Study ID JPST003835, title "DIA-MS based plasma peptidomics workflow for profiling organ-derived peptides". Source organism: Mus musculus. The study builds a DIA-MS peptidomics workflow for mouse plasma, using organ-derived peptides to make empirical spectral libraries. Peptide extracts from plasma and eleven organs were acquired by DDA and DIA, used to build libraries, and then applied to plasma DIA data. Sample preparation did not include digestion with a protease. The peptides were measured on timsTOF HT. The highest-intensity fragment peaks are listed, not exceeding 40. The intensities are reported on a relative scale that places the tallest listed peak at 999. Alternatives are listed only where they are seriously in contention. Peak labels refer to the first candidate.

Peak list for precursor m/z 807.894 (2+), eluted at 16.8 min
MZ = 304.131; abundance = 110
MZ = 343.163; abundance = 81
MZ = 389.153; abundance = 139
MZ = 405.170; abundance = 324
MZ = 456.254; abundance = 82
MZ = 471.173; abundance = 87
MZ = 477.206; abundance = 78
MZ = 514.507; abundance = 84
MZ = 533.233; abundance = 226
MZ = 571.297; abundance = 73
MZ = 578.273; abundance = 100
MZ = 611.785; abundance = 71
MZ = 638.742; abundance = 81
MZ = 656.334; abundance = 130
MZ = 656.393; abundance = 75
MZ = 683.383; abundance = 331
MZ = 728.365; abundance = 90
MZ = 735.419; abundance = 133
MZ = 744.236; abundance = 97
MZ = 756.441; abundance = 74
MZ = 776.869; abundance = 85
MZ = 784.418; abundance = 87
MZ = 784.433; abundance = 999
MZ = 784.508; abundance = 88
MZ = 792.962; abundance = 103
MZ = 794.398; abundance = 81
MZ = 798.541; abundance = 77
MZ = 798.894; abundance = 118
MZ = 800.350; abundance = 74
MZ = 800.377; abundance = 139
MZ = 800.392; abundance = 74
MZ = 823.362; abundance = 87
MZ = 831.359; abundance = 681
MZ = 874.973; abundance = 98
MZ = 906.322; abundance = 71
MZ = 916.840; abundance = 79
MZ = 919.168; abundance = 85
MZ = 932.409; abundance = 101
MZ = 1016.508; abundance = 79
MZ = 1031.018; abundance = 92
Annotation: 784.433 (b7), 831.359 (y9), 683.383 (b6), 405.170 (y4), 533.233 (y6), 656.334 (b13++), 798.894 (parent-H2O++), 304.131 (y3), 932.409 (y10), 456.254 (b4), 756.441 (a7)
Match: DARLNITPNSGATGNN [0.90]
Theoretical neutral mass: 1613.7758 Da | Bond coverage: 6 of 15 | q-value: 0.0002 | From protein: Protein NDRG1 (Ndrg1, Q62433) | Residues: 369-384 | Organism: Mus musculus